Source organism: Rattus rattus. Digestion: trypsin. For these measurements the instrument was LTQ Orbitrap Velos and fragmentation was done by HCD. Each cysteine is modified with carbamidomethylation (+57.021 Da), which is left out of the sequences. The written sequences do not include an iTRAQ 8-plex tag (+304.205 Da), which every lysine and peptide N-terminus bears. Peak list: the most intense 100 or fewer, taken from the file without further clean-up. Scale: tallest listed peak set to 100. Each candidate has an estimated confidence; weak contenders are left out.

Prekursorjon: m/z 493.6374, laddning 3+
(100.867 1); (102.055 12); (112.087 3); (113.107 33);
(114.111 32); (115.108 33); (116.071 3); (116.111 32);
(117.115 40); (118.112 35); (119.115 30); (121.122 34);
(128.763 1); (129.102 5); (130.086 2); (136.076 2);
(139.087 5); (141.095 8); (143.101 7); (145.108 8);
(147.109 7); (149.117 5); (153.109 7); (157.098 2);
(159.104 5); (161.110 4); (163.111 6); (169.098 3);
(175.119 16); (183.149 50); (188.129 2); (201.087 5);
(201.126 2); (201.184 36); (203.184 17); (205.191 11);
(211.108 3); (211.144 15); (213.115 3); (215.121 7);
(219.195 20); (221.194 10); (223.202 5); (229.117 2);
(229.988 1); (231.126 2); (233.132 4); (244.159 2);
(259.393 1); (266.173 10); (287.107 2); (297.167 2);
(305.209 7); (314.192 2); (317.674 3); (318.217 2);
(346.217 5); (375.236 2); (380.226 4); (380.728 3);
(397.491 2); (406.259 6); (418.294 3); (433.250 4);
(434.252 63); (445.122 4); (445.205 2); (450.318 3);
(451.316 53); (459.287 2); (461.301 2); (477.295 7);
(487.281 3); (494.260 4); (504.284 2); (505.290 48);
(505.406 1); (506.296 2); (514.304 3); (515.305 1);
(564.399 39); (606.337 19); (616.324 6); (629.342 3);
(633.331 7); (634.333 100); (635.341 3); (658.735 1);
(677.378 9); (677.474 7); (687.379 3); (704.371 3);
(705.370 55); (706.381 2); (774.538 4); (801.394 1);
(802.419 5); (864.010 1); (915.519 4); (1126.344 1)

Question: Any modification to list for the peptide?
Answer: No modifications to list.

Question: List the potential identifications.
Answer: EAEAPILK
Est. probability: 0.99

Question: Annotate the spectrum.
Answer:
m/z 102.055: immonium E
m/z 113.107: reporter
m/z 114.111: reporter
m/z 115.108: reporter
m/z 116.111: reporter
m/z 117.115: reporter
m/z 118.112: reporter
m/z 119.115: reporter
m/z 121.122: reporter
m/z 169.098: int AP
m/z 183.149: int PI-CO
m/z 201.087: int AE
m/z 211.144: int PI
m/z 305.209: tag ion
m/z 406.259: a1
m/z 434.252: b1
m/z 451.316: y1
m/z 477.295: a2
m/z 487.281: b2-H2O
m/z 505.290: b2
m/z 506.296: b2+i
m/z 564.399: y2
m/z 606.337: a3
m/z 616.324: b3-H2O
m/z 634.333: b3
m/z 635.341: b3+i
m/z 677.378: a4
m/z 677.474: y3
m/z 705.370: b4
m/z 706.381: b4+i
m/z 774.538: y4
m/z 802.419: b5